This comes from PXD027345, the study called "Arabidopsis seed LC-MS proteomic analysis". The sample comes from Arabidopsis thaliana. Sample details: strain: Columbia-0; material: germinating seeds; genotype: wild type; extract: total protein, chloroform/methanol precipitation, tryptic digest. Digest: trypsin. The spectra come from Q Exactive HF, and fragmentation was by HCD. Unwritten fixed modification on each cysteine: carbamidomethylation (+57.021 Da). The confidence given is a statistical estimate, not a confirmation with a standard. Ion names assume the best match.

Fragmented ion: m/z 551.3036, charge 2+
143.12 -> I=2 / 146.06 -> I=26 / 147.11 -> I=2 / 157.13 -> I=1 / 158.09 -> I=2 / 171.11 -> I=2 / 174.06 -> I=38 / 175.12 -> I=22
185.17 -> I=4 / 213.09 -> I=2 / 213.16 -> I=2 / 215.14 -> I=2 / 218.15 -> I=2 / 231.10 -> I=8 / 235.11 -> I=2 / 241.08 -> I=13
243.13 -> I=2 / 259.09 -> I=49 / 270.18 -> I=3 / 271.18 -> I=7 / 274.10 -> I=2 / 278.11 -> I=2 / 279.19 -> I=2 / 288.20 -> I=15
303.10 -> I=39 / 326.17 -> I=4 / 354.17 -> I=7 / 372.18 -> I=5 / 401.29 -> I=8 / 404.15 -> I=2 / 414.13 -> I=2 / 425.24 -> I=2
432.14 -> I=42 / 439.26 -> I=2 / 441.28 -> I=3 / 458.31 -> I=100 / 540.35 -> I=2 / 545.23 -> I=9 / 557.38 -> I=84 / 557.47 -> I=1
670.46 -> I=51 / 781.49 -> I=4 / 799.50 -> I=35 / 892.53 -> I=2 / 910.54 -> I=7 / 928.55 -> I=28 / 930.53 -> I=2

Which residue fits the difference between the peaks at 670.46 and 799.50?
With a residue mass of 129.04, glutamate (E) matches the gap of 129.04.

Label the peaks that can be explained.
175.12 is y1; 288.20 is y2; 401.29 is y3; 458.31 is y4; 557.38 is y5; 279.19 is y5 2+; 670.46 is y6; 799.50 is y7; 928.55 is y8; 174.06 is b1; 303.10 is b2; 432.14 is b3; 545.23 is b4; 158.09 is y1-NH3; 271.18 is y2-NH3; 441.28 is y4-NH3; 540.35 is y5-NH3; 781.49 is y7-H2O; 910.54 is y8-H2O; 414.13 is b3-H2O; 146.06 is a1; 404.15 is a3; 143.12 is internal-GL-CO; 171.11 is internal-GL; 185.17 is internal-LV-CO; 213.16 is internal-LV; 215.14 is internal-EL-CO; 231.10 is internal-EE-CO; 241.08 is internal-EE-H2O; 243.13 is internal-EL; 259.09 is internal-EE; 270.18 is internal-LVG; 354.17 is internal-EEL-H2O; 372.18 is internal-EEL

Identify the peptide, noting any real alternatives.
  [Acetyl]-MEELVGLLR (confidence 99%)

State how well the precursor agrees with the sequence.
The m/z calculates to 551.3023, so the error is +2.4 ppm.